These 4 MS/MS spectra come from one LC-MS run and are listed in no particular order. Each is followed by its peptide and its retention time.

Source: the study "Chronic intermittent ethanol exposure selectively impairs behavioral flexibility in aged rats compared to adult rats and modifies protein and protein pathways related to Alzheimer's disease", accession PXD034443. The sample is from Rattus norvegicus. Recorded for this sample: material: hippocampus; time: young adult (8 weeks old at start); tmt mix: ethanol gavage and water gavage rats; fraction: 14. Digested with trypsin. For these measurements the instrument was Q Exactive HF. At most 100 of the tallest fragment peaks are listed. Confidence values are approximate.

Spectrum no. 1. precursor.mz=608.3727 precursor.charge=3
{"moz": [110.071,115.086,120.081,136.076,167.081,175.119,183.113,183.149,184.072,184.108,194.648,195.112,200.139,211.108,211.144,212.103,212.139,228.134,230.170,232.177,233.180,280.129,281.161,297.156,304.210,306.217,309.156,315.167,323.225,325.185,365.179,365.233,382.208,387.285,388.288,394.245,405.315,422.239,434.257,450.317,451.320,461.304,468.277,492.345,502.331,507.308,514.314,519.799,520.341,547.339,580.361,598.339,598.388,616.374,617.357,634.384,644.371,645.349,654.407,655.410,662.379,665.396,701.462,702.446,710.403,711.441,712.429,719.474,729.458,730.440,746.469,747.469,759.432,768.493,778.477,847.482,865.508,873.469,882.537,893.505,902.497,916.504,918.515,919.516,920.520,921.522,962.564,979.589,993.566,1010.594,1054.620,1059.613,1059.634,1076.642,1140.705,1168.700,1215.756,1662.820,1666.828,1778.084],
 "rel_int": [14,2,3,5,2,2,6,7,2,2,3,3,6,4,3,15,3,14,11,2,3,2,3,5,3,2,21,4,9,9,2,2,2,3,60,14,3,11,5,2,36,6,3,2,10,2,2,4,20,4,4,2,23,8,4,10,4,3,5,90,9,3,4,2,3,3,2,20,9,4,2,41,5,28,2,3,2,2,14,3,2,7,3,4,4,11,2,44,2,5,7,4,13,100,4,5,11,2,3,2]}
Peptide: LNSK(tmtpro)PPNIGFK(tmtpro)
Estimated confidence: confident
Fragment assignments: y1 (451.320) | y2 (598.388) | y3 (655.410) | y4 (768.493) | y5 (882.537) | y6 (979.589) | y7 (1076.642) | b2 (228.134) | b3 (315.167) | b4 (747.469) | b8 (1168.700) | y5-NH3 (865.508) | y6-NH3 (962.564) | y7-NH3 (1059.613) | y8-NH3²⁺ (746.469) | b2-NH3 (211.108) | b3-H2O (297.156) | b4-H2O (729.458) | b4-NH3 (730.440) | b4-H2O²⁺ (365.233) | b7-NH3²⁺ (519.799) | a2 (200.139) | a4 (719.474) | a8 (1140.705) | int PN-CO (184.108) | int PP (195.112) | int PN (212.103) | int PPN (309.156) | int PNI (325.185) | int PNIG (382.208) | int PPNI (422.239) | int SK(tmtpro)-CO (492.345) | int SK(tmtpro)-H2O (502.331) | int SK(tmtpro) (520.341) | int NSK(tmtpro)-H2O (616.374) | int NSK(tmtpro) (634.384) | immonium F (120.081)
RT (min): 49.0

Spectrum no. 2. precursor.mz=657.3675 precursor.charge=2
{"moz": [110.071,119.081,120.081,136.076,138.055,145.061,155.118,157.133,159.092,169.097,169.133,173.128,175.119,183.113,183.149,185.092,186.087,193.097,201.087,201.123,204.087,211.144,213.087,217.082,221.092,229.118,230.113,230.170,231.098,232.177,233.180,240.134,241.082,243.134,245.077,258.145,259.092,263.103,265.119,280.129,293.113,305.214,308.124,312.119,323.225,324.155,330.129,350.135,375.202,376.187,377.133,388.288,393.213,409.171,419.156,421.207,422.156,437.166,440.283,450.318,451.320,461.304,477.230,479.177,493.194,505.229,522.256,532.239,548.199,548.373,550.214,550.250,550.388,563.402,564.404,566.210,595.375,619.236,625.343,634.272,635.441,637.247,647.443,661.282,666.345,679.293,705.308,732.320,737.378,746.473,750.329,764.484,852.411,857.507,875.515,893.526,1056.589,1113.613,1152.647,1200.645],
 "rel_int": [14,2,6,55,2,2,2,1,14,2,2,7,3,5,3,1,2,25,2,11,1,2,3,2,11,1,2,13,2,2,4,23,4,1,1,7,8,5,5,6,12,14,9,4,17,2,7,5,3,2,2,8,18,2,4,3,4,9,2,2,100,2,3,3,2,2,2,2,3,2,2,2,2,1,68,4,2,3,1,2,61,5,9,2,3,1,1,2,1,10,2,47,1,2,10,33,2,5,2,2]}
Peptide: LSGYEEALK(tmtpro)
Estimated confidence: confident
Fragment assignments: y1 (451.320) | y2 (564.404) | y3 (635.441) | y4 (764.484) | y5 (893.526) | y6 (1056.589) | y7 (1113.613) | y8 (1200.645) | b2 (201.123) | b3 (258.145) | b4 (421.207) | b5 (550.250) | b6 (679.293) | b7 (750.329) | y4-H2O (746.473) | y5-H2O (875.515) | b2-H2O (183.113) | b3-H2O (240.134) | b5-H2O (532.239) | b6-H2O (661.282) | b7-H2O (732.320) | a2 (173.128) | a4 (393.213) | a5 (522.256) | int SG (145.061) | int GY-CO (193.097) | int EA (201.087) | int GY (221.092) | int EE-CO (231.098) | int EE-H2O (241.082) | int EE (259.092) | int YE-CO (265.119) | int YE (293.113) | int SGY (308.124) | int EEA-H2O (312.119) | int EEA (330.129) | int GYE (350.135) | int YEE (422.156) | int SGYE (437.166) | int GYEE (479.177) | int YEEA (493.194) | immonium Y (136.076) | tag ion (305.214)
RT (min): 46.7

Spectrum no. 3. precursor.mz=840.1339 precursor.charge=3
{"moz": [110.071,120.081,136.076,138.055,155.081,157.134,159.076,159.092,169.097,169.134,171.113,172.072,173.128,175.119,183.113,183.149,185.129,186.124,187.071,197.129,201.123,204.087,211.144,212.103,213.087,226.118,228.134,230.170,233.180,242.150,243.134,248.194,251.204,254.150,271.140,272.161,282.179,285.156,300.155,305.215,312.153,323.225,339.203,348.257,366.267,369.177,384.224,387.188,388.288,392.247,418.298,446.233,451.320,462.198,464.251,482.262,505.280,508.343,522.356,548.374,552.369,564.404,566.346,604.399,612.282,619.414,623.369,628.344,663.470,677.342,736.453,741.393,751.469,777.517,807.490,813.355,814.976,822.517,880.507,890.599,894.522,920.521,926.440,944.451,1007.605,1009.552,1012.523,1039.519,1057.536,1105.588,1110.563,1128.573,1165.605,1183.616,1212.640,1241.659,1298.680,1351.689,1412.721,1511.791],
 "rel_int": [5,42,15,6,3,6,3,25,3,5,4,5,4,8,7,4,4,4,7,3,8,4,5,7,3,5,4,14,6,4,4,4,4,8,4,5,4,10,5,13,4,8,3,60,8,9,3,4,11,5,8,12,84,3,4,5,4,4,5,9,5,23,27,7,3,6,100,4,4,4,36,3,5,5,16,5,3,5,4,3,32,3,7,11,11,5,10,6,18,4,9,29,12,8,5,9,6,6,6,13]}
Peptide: EGISINC(cam)GLLALGNVISALGDK(tmtpro)
Estimated confidence: confident
Fragment assignments: y1 (451.320) | y2 (566.346) | y3 (623.369) | y4 (736.453) | y5 (807.490) | y6 (894.522) | y7 (1007.605) | b2 (187.071) | b3 (300.155) | b4 (387.188) | b9 (944.451) | b10 (1057.536) | b11 (1128.573) | b12 (1241.659) | b13 (1298.680) | b14 (1412.721) | b15 (1511.791) | b4-H2O (369.177) | b5-H2O (482.262) | b8-H2O (813.355) | b9-H2O (926.440) | b10-H2O (1039.519) | b11-H2O (1110.563) | a2 (159.076) | a3 (272.161) | int LA-CO (157.134) | int GI (171.113) | int GN (172.072) | int IS-CO (173.128) | int IS-H2O (183.113) | int LA (185.129) | int IS (201.123) | int IN (228.134) | int ALG (242.150) | int GNV (271.140) | int LGN (285.156) | int LGNV (384.224) | tag ion (305.215)
RT (min): 106.3

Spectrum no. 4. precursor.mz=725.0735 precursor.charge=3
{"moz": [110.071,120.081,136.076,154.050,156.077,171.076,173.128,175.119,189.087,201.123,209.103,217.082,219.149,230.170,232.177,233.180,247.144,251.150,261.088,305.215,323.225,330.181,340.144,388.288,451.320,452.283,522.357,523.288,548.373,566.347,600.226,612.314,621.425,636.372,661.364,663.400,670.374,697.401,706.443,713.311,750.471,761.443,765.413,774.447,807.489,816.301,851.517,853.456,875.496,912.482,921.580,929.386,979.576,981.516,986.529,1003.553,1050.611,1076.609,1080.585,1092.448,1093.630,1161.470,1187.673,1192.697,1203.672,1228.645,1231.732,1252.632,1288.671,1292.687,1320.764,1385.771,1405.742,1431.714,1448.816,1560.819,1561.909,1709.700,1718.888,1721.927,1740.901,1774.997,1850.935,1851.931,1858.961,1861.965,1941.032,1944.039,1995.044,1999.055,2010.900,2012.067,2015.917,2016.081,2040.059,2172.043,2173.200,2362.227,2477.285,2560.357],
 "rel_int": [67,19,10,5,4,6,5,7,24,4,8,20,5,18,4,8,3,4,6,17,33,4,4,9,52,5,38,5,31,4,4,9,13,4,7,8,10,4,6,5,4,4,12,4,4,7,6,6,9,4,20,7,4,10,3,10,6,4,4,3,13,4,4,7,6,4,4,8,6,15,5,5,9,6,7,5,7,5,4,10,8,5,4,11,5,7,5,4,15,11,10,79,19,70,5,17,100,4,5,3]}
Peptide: (tmtpro)-FC(cam)IQQVGDVTNRK(tmtpro)
Estimated confidence: confident
Fragment assignments: y1 (451.320) | y5 (921.580) | y7 (1093.630) | y8 (1192.697) | y9 (1320.764) | y10 (1448.816) | y11 (1561.909) | y12 (1721.927) | b1 (452.283) | b2 (612.314) | b4 (853.456) | b5 (981.516) | b6 (1080.585) | b8 (1252.632) | y7-NH3 (1076.609) | a3 (697.401) | p (2173.200) | immonium F (120.081) | tag ion (305.215)
RT (min): 58.4